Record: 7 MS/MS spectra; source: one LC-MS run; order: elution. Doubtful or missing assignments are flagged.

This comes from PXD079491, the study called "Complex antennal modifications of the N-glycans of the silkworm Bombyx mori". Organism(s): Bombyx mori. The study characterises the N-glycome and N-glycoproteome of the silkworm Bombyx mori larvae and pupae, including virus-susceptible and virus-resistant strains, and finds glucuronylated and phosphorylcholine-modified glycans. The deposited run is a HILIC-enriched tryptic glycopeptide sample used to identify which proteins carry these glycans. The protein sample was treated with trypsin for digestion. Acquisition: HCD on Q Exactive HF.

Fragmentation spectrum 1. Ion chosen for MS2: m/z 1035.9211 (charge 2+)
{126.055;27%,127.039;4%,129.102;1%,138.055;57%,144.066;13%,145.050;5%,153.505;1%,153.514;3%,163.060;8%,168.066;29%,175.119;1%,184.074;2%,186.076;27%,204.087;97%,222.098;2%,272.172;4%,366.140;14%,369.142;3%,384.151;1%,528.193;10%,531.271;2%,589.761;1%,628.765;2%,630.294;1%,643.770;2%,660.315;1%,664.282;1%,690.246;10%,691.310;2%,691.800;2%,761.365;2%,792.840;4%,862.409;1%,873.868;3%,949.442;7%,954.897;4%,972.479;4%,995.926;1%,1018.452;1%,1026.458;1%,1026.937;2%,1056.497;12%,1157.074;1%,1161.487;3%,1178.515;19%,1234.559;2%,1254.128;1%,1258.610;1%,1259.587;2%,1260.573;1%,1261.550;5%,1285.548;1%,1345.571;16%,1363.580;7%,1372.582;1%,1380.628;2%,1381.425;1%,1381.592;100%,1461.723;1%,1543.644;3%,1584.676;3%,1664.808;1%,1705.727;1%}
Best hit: N[Glycan:HexNAc2Hex3]DSTTEC[Carbamidomethyl]VPR
ID confidence: probable
Explained intensity: 73%
Neutral mass: 2069.828 Da
Labelled peaks:
ox HexNAc fragment: 138.055
ox HexNAc fragment: 144.066
ox HexNAc-2H2O: 168.066
y1: 175.119
ox HexNAc-H2O: 186.076
ox HexNAc: 204.087
y2: 272.172
ox HexHexNAc: 366.140
ox Hex2HexNAc: 528.193
y4: 531.271
Y0++: 589.761
y5: 660.315
y6: 761.365
Y2++: 792.840
y7: 862.409
Y3++: 873.868
y8: 949.442
Y4++: 954.897
Y0: 1178.515
Y1: 1381.592
Y2: 1584.676

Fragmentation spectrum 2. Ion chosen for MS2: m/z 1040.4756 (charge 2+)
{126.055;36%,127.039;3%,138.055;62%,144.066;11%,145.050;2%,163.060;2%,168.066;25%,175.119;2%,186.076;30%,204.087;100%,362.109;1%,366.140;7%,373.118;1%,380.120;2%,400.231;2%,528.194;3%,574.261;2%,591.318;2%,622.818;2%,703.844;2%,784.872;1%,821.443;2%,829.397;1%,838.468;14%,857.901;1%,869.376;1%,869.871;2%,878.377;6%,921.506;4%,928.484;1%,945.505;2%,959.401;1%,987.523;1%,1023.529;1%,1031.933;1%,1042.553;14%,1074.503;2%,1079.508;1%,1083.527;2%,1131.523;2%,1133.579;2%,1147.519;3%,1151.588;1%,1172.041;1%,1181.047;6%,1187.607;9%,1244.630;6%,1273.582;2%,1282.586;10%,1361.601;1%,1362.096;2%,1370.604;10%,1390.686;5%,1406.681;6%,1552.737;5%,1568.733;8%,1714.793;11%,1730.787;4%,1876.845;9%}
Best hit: none found
Neutral mass: 2078.937 Da

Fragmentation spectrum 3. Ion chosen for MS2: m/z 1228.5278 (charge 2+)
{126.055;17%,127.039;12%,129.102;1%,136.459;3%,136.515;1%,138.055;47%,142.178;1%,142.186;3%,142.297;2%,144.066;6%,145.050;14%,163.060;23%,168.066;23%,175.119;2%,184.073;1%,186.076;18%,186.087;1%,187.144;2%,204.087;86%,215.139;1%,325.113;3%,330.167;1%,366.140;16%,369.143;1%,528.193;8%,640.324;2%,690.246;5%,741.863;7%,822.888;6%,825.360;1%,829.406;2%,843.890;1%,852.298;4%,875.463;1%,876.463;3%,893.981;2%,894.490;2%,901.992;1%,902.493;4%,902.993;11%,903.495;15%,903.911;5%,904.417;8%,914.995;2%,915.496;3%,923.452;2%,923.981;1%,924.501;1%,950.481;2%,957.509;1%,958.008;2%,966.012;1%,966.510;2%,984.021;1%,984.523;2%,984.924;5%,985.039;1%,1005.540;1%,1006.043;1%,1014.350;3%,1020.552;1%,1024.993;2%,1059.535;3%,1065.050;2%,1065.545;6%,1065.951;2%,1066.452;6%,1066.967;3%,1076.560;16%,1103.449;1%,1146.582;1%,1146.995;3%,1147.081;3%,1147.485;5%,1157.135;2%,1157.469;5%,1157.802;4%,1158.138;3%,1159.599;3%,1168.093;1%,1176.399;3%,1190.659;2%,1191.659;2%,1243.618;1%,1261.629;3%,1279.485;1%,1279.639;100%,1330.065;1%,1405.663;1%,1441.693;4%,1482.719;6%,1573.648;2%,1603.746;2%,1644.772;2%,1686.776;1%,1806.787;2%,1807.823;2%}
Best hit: TLDLSNN[Glycan:HexNAc2Hex6]ATK at M+1
ID confidence: probable
Explained intensity: 61%
Neutral mass: 2455.041 Da (M+1 peak)
Labelled peaks:
y1-H2O: 129.102
ox HexNAc fragment: 138.055
ox HexNAc fragment: 144.066
ox HexNAc-2H2O: 168.066
ox HexNAc-H2O: 186.076
NA internal: 186.087
a2: 187.144
ox HexNAc: 204.087
b2: 215.139
b3: 330.167
ox HexHexNAc: 366.140
ox Hex2HexNAc: 528.193
Y1++: 640.324
Y2++: 741.863
Y3++: 822.888
b8: 829.406
Y4++: 903.911
Y4++ isotope: 904.417
y9-H2O: 957.509
Y5++: 984.924
Y0: 1076.560
Y1: 1279.639
Y2: 1482.719
Y3: 1644.772
Y4: 1806.787

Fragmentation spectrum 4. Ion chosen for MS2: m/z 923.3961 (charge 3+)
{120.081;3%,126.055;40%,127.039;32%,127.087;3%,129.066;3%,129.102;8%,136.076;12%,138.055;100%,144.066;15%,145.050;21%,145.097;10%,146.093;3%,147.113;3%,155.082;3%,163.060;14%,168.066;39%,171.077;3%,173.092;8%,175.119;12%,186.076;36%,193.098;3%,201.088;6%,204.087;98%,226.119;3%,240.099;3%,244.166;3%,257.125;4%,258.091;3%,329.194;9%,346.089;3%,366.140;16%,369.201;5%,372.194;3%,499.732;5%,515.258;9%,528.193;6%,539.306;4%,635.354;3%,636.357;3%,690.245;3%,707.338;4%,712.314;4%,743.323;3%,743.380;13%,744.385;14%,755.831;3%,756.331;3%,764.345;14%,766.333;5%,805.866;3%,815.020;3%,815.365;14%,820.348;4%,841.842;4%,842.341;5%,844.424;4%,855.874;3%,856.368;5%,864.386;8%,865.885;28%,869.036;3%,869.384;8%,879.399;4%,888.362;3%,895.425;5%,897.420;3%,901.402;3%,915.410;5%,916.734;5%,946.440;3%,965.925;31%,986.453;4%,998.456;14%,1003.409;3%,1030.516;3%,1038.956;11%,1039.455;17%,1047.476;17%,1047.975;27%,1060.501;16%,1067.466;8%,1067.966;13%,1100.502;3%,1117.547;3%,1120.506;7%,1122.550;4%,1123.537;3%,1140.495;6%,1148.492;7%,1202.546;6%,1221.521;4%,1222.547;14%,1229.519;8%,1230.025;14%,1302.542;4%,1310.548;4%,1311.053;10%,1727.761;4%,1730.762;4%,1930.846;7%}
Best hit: AEPC[Carbamidomethyl]GINATC[Carbamidomethyl]DAVGHR carrying about 1038 Da of N-glycan of unsettled composition, taking the precursor as the M+2 isotope peak
ID confidence: probable
Neutral mass: 2767.166 Da
Labelled peaks:
ox HexNAc fragment: 138.055
ox HexNAc fragment: 144.066
ox HexNAc-2H2O: 168.066
a2: 173.092
y1: 175.119
ox HexNAc-H2O: 186.076
b2: 201.088
ox HexNAc: 204.087
PC[Carbamidomethyl] internal: 258.091
ox HexHexNAc: 366.140
y3: 369.201
ox Hex2HexNAc: 528.193
y5: 539.306
y14-NH3++: 755.831
y14-NH3++ isotope: 756.331
y14++: 764.345
y15-NH3++: 820.348
Y0++: 864.386
y8: 915.410
Y1++: 965.925
y9: 986.453
Y1+Fuc++: 1038.956
Y1+Fuc++ isotope: 1039.455
Y2++: 1067.466
Y2++ isotope: 1067.966
y10: 1100.502
Y2+Fuc++: 1140.495
Y3++: 1148.492
Y4++: 1229.519
Y4++ isotope: 1230.025
Y5++: 1310.548
Y5++ isotope: 1311.053
Y0: 1727.761
Y1: 1930.846

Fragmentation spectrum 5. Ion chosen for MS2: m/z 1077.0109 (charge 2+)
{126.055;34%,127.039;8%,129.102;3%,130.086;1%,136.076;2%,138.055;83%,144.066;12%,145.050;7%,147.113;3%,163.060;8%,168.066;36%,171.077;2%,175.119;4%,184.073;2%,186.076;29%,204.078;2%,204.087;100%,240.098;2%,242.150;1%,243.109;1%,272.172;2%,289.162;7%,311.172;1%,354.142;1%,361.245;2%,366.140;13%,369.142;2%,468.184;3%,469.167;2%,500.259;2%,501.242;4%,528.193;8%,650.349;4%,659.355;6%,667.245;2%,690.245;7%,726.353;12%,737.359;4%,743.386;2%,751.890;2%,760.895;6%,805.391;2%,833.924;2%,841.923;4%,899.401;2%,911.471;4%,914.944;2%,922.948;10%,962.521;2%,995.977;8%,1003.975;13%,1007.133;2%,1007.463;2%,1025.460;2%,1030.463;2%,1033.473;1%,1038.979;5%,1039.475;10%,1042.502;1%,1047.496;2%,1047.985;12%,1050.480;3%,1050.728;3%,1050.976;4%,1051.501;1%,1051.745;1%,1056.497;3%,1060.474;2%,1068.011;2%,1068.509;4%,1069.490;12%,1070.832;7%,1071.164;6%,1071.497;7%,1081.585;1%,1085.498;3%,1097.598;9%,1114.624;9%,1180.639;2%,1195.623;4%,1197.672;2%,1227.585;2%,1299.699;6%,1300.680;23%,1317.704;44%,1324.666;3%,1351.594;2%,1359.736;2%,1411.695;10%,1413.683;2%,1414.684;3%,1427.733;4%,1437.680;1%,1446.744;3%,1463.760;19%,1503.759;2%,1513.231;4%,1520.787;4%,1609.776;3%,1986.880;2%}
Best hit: QGGIANNVTIK with an N-glycan of about 1038 Da, composition not settled
ID confidence: probable
Neutral mass: 2152.007 Da
Labelled peaks:
y1-H2O: 129.102
y1-NH3: 130.086
ox HexNAc fragment: 138.055
ox HexNAc fragment: 144.066
y1: 147.113
ox HexNAc-2H2O: 168.066
ox HexNAc-H2O: 186.076
ox HexNAc: 204.087
GIA internal: 242.150
b3: 243.109
y3: 361.245
ox HexHexNAc: 366.140
ox Hex2HexNAc: 528.193
Y1++: 659.355
b8-NH3: 737.359
Y2++: 760.895
Y2+Fuc++: 833.924
Y3++: 841.923
Y4++: 922.948
Y5++: 1003.975
Y0: 1114.624
Y1: 1317.704
Y1+Fuc: 1463.760
Y2: 1520.787

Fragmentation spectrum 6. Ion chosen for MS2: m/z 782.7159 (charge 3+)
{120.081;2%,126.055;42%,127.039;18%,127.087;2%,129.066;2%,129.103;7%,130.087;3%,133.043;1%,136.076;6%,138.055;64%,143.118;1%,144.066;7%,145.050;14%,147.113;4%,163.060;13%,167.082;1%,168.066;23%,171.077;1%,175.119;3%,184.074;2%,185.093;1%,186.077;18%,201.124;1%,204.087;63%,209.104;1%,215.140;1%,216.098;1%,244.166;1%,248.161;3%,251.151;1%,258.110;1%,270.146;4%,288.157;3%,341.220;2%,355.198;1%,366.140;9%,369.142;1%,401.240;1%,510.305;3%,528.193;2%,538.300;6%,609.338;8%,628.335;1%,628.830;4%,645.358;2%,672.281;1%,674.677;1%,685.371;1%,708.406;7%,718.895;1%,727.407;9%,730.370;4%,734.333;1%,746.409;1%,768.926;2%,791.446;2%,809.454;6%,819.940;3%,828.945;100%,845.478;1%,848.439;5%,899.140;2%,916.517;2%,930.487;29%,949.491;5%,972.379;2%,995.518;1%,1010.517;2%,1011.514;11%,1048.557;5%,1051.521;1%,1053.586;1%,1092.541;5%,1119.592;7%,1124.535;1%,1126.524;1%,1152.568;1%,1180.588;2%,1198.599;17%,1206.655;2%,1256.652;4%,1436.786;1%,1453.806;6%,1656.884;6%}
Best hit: SSILHAVTPSN[Glycan:HexNAc2Hex3]VTK
ID confidence: probable
Explained intensity: 69%
Neutral mass: 2345.126 Da
Labelled peaks:
y1-H2O: 129.103
y1-NH3: 130.087
ox HexNAc fragment: 138.055
ox HexNAc fragment: 144.066
y1: 147.113
PS-H2O internal: 167.082
ox HexNAc-2H2O: 168.066
PS internal: 185.093
ox HexNAc-H2O: 186.077
SI internal: 201.124
ox HexNAc: 204.087
HA internal: 209.104
y2: 248.161
LH internal: 251.151
b3-H2O: 270.146
b3: 288.157
ox HexHexNAc: 366.140
b4: 401.240
a5: 510.305
ox Hex2HexNAc: 528.193
b5: 538.300
b6: 609.338
y6-NH3: 628.335
y6: 645.358
Y3+++: 674.677
b7: 708.406
Y0++: 727.407
y7: 746.409
b8-H2O: 791.446
b8: 809.454
Y1++: 828.945
y8: 845.478
y9: 916.517
Y2++: 930.487
Y3++: 1011.514
Y4++: 1092.541
b12: 1206.655
Y0: 1453.806
Y1: 1656.884

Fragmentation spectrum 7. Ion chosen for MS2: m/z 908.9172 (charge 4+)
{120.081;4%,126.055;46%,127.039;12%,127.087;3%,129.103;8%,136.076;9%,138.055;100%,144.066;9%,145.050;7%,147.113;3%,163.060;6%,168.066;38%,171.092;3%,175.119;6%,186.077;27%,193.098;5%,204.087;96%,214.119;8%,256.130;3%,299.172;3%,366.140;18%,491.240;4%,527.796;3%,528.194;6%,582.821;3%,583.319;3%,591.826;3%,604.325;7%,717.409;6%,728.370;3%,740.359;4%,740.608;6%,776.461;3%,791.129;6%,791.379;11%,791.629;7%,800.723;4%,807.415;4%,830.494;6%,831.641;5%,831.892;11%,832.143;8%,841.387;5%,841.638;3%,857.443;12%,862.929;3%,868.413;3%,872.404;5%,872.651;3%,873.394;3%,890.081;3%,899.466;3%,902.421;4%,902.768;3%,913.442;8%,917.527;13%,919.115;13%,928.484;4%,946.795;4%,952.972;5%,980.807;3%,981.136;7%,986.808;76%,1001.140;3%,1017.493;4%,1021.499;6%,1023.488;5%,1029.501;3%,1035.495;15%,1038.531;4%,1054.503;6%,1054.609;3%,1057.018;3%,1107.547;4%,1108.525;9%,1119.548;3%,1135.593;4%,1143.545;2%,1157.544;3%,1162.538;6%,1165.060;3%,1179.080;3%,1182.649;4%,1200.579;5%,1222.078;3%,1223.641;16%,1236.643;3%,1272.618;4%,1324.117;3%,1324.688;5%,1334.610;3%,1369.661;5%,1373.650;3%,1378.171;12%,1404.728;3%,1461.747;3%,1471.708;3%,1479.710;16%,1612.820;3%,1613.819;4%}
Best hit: VNVN[Glycan:HexNAc2Hex2Fuc1]DTAHYQGGTTDQHSLIIMNAR at M+1
ID confidence: probable
Explained intensity: 69%
Neutral mass: 3631.640 Da (M+1 peak)
Labelled peaks:
imm(Y): 136.076
ox HexNAc fragment: 138.055
ox HexNAc fragment: 144.066
ox HexNAc-2H2O: 168.066
y1: 175.119
ox HexNAc-H2O: 186.077
ox HexNAc: 204.087
b2: 214.119
ox HexHexNAc: 366.140
y4: 491.240
y9++: 527.796
ox Hex2HexNAc: 528.194
y10-H2O++: 582.821
y10-NH3++: 583.319
y10++: 591.826
y5: 604.325
y6: 717.409
Y1++++: 740.359
Y1++++ isotope: 740.608
Y2++++: 791.129
Y2++++ isotope: 791.379
Y2++++ 2nd isotope: 791.629
y15++: 807.415
y7: 830.494
Y3++++: 831.641
Y3++++ isotope: 831.892
Y3++++ 2nd isotope: 832.143
y16-NH3++: 862.929
y8: 917.527
Y0+++: 919.115
y17++: 952.972
Y1+++: 986.808
y18++: 1021.499
Y1+Fuc+++: 1035.495
Y2+++: 1054.503
y19++: 1057.018
y20++: 1107.547
Y3+++: 1108.525
Y4+++: 1162.538
y21++: 1165.060
y10: 1182.649
y22++: 1222.078
Y0++: 1378.171
Y1++: 1479.710
y15: 1613.819